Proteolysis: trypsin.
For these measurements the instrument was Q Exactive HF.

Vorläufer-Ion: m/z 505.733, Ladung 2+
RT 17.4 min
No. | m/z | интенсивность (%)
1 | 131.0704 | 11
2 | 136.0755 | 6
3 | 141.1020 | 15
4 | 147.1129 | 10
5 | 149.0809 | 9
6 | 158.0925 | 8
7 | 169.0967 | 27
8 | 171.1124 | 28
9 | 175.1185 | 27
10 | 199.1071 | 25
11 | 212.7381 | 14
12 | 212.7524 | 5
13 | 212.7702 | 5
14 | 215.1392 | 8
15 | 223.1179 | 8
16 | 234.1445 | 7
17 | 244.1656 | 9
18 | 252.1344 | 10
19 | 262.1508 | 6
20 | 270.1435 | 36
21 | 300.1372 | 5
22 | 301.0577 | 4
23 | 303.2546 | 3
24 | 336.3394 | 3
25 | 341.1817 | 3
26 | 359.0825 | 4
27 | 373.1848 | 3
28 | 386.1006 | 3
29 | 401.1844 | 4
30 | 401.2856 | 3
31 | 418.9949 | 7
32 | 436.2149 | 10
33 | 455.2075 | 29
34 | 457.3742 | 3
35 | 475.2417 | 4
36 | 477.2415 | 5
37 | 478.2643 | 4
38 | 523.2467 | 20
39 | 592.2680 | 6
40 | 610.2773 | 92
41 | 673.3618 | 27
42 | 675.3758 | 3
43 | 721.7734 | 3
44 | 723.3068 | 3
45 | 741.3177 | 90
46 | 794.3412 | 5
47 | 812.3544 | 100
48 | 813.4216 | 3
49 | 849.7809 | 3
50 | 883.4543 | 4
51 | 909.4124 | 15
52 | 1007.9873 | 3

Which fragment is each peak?
175.1185: y1+, 262.1508: y2+, 436.2149: y4+, 523.2467: y5+, 610.2773: y6+, 741.3177: y7+, 812.3544: y8+, 909.4124: y9+, 455.2075: y9++, 199.1071: b2+, 270.1435: b3+, 401.1844: b4+, 158.0925: y1-NH3+, 592.2680: y6-H2O+, 723.3068: y7-H2O+, 794.3412: y8-H2O+, 252.1344: b3-H2O+, 171.1124: a2+, 141.1020: int(PA-CO), 169.0967: int(PA), 300.1372: int(PAM)

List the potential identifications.
#1 TPAMSSSSSR | 99%

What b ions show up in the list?
b2, b3 and b4.

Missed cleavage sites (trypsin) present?
There are none.

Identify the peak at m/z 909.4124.
Peak at m/z 909.4124, assigned y9+: the last 9 residues (PAMSSSSSR), charge 1+.

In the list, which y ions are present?
y1, y2, y4, y5, y6, y7, y8 and y9.